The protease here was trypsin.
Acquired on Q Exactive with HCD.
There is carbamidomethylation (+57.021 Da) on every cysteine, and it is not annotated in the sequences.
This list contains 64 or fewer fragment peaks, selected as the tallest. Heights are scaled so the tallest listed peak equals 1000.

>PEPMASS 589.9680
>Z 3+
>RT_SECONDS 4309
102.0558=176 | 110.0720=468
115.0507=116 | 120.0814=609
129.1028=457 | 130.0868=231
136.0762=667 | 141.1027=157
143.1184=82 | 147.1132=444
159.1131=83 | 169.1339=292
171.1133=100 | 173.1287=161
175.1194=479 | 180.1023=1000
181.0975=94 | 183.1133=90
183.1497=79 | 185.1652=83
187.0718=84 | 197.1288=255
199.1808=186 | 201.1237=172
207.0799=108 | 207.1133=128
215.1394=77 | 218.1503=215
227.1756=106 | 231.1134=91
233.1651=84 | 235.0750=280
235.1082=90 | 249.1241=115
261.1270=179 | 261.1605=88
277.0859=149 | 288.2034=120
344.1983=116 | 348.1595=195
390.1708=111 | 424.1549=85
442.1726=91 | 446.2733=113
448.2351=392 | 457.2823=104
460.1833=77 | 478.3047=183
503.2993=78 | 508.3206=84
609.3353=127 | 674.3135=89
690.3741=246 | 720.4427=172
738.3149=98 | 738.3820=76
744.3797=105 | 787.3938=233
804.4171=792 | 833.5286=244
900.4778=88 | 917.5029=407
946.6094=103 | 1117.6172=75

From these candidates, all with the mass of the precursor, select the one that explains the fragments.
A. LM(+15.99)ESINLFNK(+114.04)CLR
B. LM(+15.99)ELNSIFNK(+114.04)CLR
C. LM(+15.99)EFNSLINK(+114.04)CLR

C

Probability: 99%
Fragment assignments: 804.4171 y5; 120.0814 F immonium; 175.1194 y1; 917.5029 y6; 448.2351 y3; 197.1288 b2-CH4SO; 690.3741 y4; 787.3938 y5-NH3; 261.1270 b2; 102.0558 E immonium; 288.2034 y2; 390.1708 b3; 738.3149 b6; 674.3135 b6-CH4SO; 900.4778 y6-NH3; 424.1549 int M(+15.99)EF; 1117.6172 y8